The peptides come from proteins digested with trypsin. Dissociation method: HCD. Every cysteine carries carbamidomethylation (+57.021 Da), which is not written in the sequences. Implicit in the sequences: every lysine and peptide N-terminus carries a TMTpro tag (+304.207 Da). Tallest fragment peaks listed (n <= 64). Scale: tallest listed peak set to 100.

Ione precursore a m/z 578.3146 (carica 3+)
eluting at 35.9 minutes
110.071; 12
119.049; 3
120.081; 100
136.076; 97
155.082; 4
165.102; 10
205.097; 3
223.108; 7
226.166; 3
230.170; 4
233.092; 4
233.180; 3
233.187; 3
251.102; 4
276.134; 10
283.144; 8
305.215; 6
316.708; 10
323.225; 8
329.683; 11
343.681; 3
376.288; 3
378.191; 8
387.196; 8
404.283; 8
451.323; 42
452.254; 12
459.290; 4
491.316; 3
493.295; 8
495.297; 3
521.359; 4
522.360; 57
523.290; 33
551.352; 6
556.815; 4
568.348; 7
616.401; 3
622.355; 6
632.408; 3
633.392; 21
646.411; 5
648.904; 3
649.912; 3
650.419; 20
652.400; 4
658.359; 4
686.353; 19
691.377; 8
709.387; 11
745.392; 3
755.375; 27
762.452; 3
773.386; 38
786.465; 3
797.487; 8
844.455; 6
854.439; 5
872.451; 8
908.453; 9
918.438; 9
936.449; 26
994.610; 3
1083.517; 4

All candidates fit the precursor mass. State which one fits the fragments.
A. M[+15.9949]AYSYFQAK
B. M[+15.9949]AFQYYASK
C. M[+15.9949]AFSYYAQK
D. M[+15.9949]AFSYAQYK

Pick A, M[+15.9949]AYSYFQAK. The b and y ions that match come to 11 for A, 4 for B, 6 for C and 4 for D.

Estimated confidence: secure
Identified fragments: [(120.081, "Imm-F"), (136.076, "Imm-Y"), (223.108, "int(YS-CO)"), (226.166, "y1²⁺"), (233.092, "int(YS-H2O)"), (251.102, "int(YS)"), (276.134, "int(FQ)"), (305.215, "whole tag"), (451.323, "y1"), (452.254, "b1"), (459.290, "b2-CH4SO"), (495.297, "a2"), (522.360, "y2"), (523.290, "b2"), (622.355, "b3-CH4SO"), (632.408, "y3-H2O"), (633.392, "y3-NH3"), (650.419, "y3"), (658.359, "a3"), (686.353, "b3"), (709.387, "b4-CH4SO"), (745.392, "a4"), (755.375, "b4-H2O"), (773.386, "b4"), (797.487, "y4"), (872.451, "b5-CH4SO"), (908.453, "a5"), (918.438, "b5-H2O"), (936.449, "b5"), (1083.517, "b6")]